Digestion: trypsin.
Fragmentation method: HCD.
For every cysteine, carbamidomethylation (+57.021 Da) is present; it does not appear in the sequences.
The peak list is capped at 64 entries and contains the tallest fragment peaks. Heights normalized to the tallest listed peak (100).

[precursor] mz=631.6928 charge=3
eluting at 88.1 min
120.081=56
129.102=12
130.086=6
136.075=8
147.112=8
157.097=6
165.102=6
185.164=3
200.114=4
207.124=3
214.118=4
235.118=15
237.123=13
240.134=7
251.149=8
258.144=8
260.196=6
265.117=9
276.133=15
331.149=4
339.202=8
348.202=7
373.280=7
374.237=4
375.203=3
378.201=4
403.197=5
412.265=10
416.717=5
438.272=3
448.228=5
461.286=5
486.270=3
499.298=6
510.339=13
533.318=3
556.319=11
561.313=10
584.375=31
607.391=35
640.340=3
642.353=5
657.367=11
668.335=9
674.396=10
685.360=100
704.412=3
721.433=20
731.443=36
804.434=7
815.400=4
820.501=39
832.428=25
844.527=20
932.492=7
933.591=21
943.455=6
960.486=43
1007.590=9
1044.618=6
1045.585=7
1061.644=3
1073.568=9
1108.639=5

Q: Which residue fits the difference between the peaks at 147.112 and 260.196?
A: The interval measures 113.084 and matches leucine or isoleucine (L/I), residue mass 113.084.

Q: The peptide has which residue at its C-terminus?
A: Lysine (K)

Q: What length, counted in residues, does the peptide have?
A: A total of 16 residues.

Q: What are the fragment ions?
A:
y1: 147.112
y2: 260.196
y3: 373.280
y4: 510.339
y5: 607.391
y6: 721.433
y7: 820.501
y8: 933.591
y9: 1061.644
b1: 200.114
b3: 412.265
b4: 499.298
b5: 556.319
b6: 685.360
b7: 832.428
b7++: 416.717
b8: 960.486
b9: 1073.568
y1-H2O: 129.102
y1-NH3: 130.086
y6-NH3: 704.412
y9-NH3: 1044.618
b6-NH3: 668.335
b7-NH3: 815.400
b8-NH3: 943.455
a6: 657.367
a7: 804.434
a8: 932.492
int. PH-CO: 207.124
int. VN: 214.118
int. PH: 235.118
int. LSG-H2O: 240.134
int. HL: 251.149
int. LSG: 258.144
int. FQ: 276.133
int. PHL: 348.202
int. VNPH: 448.228
int. PHLL: 461.286
imm. F: 120.081

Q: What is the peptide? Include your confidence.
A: [Carbamyl]-RVLSGEFQIVNPHLLK
Confidence: 0.99

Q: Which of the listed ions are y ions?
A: y1, y2, y3, y4, y5, y6, y7, y8 and y9.

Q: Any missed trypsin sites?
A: Count: 1. Location: after R1.

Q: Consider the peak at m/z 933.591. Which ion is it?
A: That peak, m/z 933.591, is y8: the last 8 residues (IVNPHLLK), charge 1+.

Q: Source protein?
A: Ribonucleoside-diphosphate reductase large subunit (RRM1, P23921), residues 628 to 643.